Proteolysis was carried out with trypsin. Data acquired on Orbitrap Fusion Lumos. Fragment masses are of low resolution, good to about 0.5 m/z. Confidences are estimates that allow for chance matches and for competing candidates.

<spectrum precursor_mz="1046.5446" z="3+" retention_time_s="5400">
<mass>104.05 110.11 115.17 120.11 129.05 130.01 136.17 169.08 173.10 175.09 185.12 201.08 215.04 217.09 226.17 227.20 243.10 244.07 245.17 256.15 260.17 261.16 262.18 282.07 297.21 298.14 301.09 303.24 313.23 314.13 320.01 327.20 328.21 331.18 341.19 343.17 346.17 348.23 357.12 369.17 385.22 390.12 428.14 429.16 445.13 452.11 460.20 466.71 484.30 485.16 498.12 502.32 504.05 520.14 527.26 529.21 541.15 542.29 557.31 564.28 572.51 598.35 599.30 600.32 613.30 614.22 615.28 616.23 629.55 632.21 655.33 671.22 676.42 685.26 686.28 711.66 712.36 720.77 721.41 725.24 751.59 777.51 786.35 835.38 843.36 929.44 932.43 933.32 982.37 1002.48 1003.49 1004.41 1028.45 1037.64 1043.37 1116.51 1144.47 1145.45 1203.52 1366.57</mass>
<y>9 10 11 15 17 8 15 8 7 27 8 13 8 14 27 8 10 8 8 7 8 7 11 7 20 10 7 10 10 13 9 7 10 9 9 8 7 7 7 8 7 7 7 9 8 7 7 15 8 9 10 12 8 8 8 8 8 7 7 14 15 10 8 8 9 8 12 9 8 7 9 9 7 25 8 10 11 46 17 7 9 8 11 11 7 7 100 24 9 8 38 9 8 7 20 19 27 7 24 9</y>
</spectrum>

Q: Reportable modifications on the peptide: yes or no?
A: No, none.

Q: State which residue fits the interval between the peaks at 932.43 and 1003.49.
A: The spacing comes out at 71.06. That corresponds to alanine (A), residue mass 71.04.

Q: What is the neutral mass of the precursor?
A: 3136.612 Da, found by subtracting 1.00728 from the m/z and multiplying the difference by 3.

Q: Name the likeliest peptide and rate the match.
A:
1) MTLLRPESDTPQAMLSYSLAPSALFNKR [99%]

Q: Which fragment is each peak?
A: [(104.05, "M immonium"), (120.11, "F immonium"), (175.09, "y1"), (215.04, "b2-H2O"), (303.24, "y2"), (346.17, "b3"), (466.71, "y8^2"), (502.32, "y9^2"), (564.28, "y4"), (615.28, "b5"), (685.26, "b12^2"), (712.36, "b6"), (720.77, "b13^2"), (777.51, "b14-H2O^2"), (786.35, "b14^2"), (835.38, "y7"), (843.36, "b15^2"), (932.43, "y8"), (933.32, "y8+i"), (1003.49, "y9"), (1004.41, "y9+i"), (1043.37, "b9"), (1116.51, "y10 or a10"), (1144.47, "b10"), (1145.45, "b10+i"), (1203.52, "y11"), (1366.57, "y12")]